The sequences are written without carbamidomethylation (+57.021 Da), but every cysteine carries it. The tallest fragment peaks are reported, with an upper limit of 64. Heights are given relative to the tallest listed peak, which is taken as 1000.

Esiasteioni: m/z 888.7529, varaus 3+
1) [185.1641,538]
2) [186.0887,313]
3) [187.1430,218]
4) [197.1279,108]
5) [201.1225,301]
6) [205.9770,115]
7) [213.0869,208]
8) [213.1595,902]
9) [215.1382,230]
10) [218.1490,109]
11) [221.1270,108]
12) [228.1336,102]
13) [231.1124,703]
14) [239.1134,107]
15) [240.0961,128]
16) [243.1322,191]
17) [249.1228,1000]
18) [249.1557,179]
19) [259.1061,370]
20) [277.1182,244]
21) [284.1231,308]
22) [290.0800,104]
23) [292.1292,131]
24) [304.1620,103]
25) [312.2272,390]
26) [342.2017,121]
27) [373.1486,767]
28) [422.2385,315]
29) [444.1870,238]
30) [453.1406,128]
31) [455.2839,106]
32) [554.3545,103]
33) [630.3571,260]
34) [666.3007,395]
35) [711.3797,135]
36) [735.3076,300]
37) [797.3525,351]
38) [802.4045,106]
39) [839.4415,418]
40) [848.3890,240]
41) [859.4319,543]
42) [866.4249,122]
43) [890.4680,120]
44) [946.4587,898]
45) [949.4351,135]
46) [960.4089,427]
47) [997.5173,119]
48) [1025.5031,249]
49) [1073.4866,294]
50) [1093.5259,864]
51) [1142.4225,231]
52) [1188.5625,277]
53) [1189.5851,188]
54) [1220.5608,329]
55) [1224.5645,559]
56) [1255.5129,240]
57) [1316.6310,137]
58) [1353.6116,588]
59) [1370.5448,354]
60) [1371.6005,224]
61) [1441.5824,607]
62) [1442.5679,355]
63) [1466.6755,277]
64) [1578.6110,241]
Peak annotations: y2 +AK 218.15, y6 666.30, y7 +M 797.35, y8 +Y 960.41, y9 +L 1073.49, y10 +F 1220.56, b6 711.38, b7 +Q 839.44, b8 +W 1025.50, b9 +Y 1188.56, b10 +Q 1316.63, y2-NH3 201.12, b17-NH3^2 1093.53, a8 997.52
Peptide call: TRPEVQQWYQQFLYMGFDEAK, probability 0.99
Chemical formula: C123H174N30O35S
Matched intensity: 23%
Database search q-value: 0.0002
Taxon: Homo sapiens
Neutral mass: 2663.237 Da
Residues whose order the peaks leave open: T1-Q6, G16-E19, A20-K21

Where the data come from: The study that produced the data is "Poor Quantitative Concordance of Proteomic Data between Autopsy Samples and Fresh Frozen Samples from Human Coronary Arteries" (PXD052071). This sample is of Homo sapiens origin. Experimental condition: material: left anterior descending coronary artery, proximal segment. The digestion used trypsin. Fragmentation was carried out by HCD, with Q Exactive HF as the instrument.